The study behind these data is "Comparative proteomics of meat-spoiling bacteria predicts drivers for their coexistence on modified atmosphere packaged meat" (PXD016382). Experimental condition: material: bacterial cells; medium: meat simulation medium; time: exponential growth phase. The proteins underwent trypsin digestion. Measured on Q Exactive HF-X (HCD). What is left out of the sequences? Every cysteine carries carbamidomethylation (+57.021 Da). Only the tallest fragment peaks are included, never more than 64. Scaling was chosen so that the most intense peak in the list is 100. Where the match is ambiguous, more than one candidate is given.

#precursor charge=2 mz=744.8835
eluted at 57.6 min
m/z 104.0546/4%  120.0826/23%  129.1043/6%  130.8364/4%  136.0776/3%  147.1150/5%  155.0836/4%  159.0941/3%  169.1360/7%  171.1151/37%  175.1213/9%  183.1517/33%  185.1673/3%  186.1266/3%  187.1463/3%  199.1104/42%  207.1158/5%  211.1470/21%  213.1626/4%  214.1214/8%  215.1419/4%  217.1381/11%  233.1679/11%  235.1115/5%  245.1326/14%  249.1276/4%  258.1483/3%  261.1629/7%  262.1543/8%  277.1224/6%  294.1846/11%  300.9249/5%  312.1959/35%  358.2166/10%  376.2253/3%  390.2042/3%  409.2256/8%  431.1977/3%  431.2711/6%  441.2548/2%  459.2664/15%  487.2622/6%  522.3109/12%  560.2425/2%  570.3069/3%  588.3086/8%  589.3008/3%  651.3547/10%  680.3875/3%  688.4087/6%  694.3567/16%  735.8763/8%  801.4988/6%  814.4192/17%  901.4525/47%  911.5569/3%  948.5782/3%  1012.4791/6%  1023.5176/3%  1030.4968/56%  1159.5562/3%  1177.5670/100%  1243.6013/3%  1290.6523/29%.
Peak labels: 175.1213 y1 +R, 262.1543 y2 +S, 409.2256 y3 +F, 522.3109 y4 +L, 651.3547 y5 +E, 814.4192 y6 +Y, 901.4525 y7 +S, 1030.4968 y8 +E, 1177.5670 y9 +F, 1290.6523 y10 +I, 694.3567 y11^2 +P, 199.1104 b2 +TP, 312.1959 b3 +I, 459.2664 b4 +F, 588.3086 b5 +E, 1012.4791 y8-H2O, 1159.5562 y9-H2O, 294.1846 b3-H2O, 441.2548 b4-H2O, 171.1151 a2, 431.2711 a4, 735.8763 precursor-H2O^2, 183.1517 int(PI-CO), 207.1158 int(FS-CO), 211.1470 int(PI), 233.1679 int(IF-CO), 235.1115 int(FS), 249.1276 int(FE-CO), 261.1629 int(IF), 277.1224 int(FE), 358.2166 int(PIF), 390.2042 int(IFE), 487.2622 int(PIFE), 120.0826 imm(F), 136.0776 imm(Y)
Peptide: TPIFESYELFSR
Chance of being right: 0.99
Chemical formula: C70H101N15O21 | Calculated mass: 1487.7296 Da | Matched intensity: 83% | From protein: Histidine--tRNA ligase (hisS, A0AAW9JWI3) | Residues whose order the peaks leave open: none